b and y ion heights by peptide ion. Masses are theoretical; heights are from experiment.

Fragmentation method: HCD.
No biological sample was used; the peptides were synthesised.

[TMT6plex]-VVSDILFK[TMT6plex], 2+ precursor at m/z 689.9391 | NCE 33
329.2386	95	b1
376.2757	52	y1
428.3070	51	b2
515.3391	15	b3
523.3442	46	y2
630.3660	100	b4
636.4282	37	y3
743.4501	36	b5
749.5123	58	y4
856.5341	32	b6
864.5392	12	y5
951.5712	39	y6
1003.6025	15	b7
1050.6396	52	y7

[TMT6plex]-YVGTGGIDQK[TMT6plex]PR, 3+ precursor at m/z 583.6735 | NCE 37
175.1190	20	y1
272.1717	18	y2
315.2184	5	y3^2
379.2477	100	y4^2
393.2336	24	b1
436.7612	6	y5^2
492.3019	17	b2
493.3032	5	y6^2
521.8140	4	y7^2
549.3234	10	b3
550.3247	7	y8^2
600.8485	5	y9^2
629.3593	23	y10^2
650.3711	8	b4
678.8935	33	y11^2
707.3926	6	b5
739.4244	23	b10^2
757.4882	12	y4
764.4140	33	b6
787.9507	12	b11^2
872.5151	7	y5
877.4981	7	b7
985.5992	1	y6
992.5250	36	b8
1042.6206	2	y7
1099.6421	7	y8
1120.5836	4	b9
1200.6898	5	y9
1257.7113	11	y10
1356.7797	4	y11

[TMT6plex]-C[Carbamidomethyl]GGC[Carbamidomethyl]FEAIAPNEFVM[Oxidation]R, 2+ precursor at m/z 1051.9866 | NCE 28
175.1190	47	y1
322.1544	6	y2
390.2009	60	b1
421.2228	5	y3
447.2223	16	b2
504.2438	9	b3
568.2912	32	y4
664.2744	30	b4
811.3428	21	b5
908.4294	64	y7
940.3854	75	b6
979.4666	63	y8
1011.4225	99	b7
1092.5507	11	y9
1124.5066	100	b8
1163.5878	29	y10
1195.5437	95	b9
1292.6304	8	y11
1535.6820	9	b12

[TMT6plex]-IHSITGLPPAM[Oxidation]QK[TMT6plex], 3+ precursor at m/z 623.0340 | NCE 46
240.6602	39	b2^2
252.6708	2	y2^2
284.1762	41	b3^2
326.1885	5	y3^2
340.7183	4	b4^2
343.2543	83	b1
361.7071	1	y4^2
376.2757	66	y1
391.2421	3	b5^2
410.2334	11	y5^2
419.7528	24	b6^2
458.7598	7	y6^2
480.3132	87	b2
504.3343	49	y2
567.3452	100	b3
573.3477	2	b9^2
651.3697	9	y3
680.4293	20	b4
722.4068	8	y4
781.4769	13	b5
819.4596	6	y5
838.4984	29	b6
916.5123	2	y6
951.5825	2	b7

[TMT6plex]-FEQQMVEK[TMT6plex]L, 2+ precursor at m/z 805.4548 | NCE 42
377.2386	80	b1
489.3598	61	y2
506.2812	100	b2
618.4024	42	y3
634.3398	68	b3
717.4708	29	y4
739.9075	5	b8^2
762.3984	94	b4
848.5113	23	y5
893.4388	64	b5
976.5699	9	y6
992.5073	29	b6
1104.6284	5	y7
1121.5498	20	b7
1233.6710	7	y8

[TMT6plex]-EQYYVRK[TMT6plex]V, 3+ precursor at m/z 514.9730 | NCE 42
118.0863	2	y1
316.2263	4	y3^2
359.2128	35	b1
365.7605	5	y4^2
447.2921	5	y5^2
475.3441	47	y2
487.2714	100	b2
528.8238	7	y6^2
534.7874	10	b6^2
592.8531	23	y7^2
631.4453	3	y3
650.3347	72	b3
730.5137	2	y4
813.3980	26	b4
893.5770	2	y5
912.4664	8	b5
1056.6404	2	y6
1068.5675	2	b6
1184.6989	1	y7

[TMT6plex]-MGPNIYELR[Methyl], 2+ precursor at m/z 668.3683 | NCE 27
189.1346	35	y1
302.2187	100	y2
361.2107	36	b1
418.2321	11	b2
742.4119	19	b5
905.4752	9	b6
918.5043	10	y7
975.5258	38	y8
1034.5178	92	b7
1147.6019	23	b8

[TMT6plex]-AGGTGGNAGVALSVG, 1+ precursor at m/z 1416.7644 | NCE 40
301.2073	63	b1
358.2288	35	b2
415.2502	38	b3
516.2979	28	b4
545.3293	5	y6
573.3194	28	b5
602.3508	11	y7
630.3409	30	b6
744.3838	100	b7
787.4308	34	y9
815.4209	50	b8
844.4523	11	y10
872.4424	95	b9
971.5108	34	b10
1042.5479	13	b11